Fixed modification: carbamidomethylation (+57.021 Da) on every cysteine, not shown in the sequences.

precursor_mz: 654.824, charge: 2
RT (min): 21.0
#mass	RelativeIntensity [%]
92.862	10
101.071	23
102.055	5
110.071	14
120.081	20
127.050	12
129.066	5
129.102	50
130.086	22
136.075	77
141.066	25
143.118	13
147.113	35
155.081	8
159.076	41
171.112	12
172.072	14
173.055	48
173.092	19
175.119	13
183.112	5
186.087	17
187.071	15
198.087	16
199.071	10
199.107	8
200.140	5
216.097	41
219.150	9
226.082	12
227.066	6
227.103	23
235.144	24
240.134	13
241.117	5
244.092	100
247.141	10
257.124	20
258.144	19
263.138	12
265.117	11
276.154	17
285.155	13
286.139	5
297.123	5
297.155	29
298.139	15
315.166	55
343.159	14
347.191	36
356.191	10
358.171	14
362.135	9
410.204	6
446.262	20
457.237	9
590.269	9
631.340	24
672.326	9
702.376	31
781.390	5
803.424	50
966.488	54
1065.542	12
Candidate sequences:
- GN[Deamidated]AVYTAGQVAEK (good)
Modified residues: deamidation on N2; Elemental formula: C56H89N15O21; Matched intensity: 75%; Bond coverage: 10 of 12
Assigned peaks: 101.071 [immonium Q] | 102.055 [immonium E] | 129.066 [internal AG] | 129.102 [y1-18] | 130.086 [y1-17] | 136.075 [immonium Y] | 143.118 [internal AV-28] | 147.113 [y1] | 155.081 [internal TA-18] | 159.076 [internal N[Deamidated]A-28] | 171.112 [internal AV] | 173.055 [b2] | 173.092 [internal TA] | 186.087 [internal GQ] | 187.071 [internal N[Deamidated]A] | 216.097 [a3] | 226.082 [b3-18] | 227.066 [b3-17] | 235.144 [internal VY-28] | 244.092 [b3] | 257.124 [internal AGQ] | 258.144 [y2-18] | 263.138 [internal VY] | 265.117 [internal YT] | 276.154 [y2] | 285.155 [internal GQV] | 286.139 [internal N[Deamidated]AV] | 315.166 [a4] | 343.159 [b4] | 347.191 [y3] | 356.191 [internal AGQV] | 358.171 [internal TAGQ] | 446.262 [y4] | 631.340 [y6] | 702.376 [y7] | 803.424 [y8] | 966.488 [y9]

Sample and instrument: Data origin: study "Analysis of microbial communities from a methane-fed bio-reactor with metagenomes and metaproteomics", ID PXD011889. Sample conditions: organism: bioreactor microbial community (Methylocystis, Pseudoxanthomonas, Meiothermus); treatment: methane with selenate as electron acceptor. Proteins were cut into peptides with trypsin. The measurements used Q Exactive Plus as the mass spectrometer and HCD for fragmentation.